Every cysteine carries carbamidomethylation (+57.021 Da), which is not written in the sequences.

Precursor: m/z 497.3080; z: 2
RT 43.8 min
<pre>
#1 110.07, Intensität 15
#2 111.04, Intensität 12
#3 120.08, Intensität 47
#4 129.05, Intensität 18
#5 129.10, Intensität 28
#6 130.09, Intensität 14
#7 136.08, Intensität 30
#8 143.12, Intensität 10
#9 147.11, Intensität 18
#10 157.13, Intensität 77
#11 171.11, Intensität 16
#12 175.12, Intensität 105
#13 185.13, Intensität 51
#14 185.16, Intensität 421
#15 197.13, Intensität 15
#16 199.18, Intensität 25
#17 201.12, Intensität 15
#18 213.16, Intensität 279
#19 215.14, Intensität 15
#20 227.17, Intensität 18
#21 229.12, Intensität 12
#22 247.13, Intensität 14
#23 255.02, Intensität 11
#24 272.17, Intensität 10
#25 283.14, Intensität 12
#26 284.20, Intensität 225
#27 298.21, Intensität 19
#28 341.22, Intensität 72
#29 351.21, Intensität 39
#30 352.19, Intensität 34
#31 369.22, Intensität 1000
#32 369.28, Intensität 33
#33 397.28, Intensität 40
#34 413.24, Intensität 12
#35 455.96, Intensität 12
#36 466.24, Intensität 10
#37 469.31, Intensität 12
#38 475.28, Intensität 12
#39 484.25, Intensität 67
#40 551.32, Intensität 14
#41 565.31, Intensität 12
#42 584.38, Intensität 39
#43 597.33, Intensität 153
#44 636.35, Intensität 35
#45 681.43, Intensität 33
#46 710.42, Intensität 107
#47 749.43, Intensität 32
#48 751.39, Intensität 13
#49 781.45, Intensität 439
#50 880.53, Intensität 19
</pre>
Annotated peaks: 143.12 (int. VA-CO), 157.13 (int. AI-CO), 171.11 (int. VA), 175.12 (y1), 185.13 (int. AI), 185.16 (a2), 199.18 (int. IL-CO), 201.12 (int. LD-CO), 213.16 (b2), 227.17 (int. IL), 229.12 (int. LD), 272.17 (y2), 284.20 (b3), 298.21 (int. AIL), 351.21 (y3-H2O), 352.19 (y3-NH3), 369.22 (y3), 397.28 (b4), 413.24 (int. AILD), 466.24 (y4-H2O), 484.25 (y4), 597.33 (y5), 710.42 (y6), 781.45 (y7), 880.53 (y8)
Possible sequences: {"LVAILDPPR": "99%"}
Modified residues: none
Precursor error: -0.4 ppm
Matched intensity: 85%
Bond coverage: 8 of 8
Source protein: tRNA (uracil-5-)-methyltransferase homolog A (TRMT2A, Q8IZ69)
Location: 505-513
Species: Homo sapiens
Observed mass: 992.601 Da
Residues the ladder does not order: none

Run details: Species: Homo sapiens. Frag. method: HCD.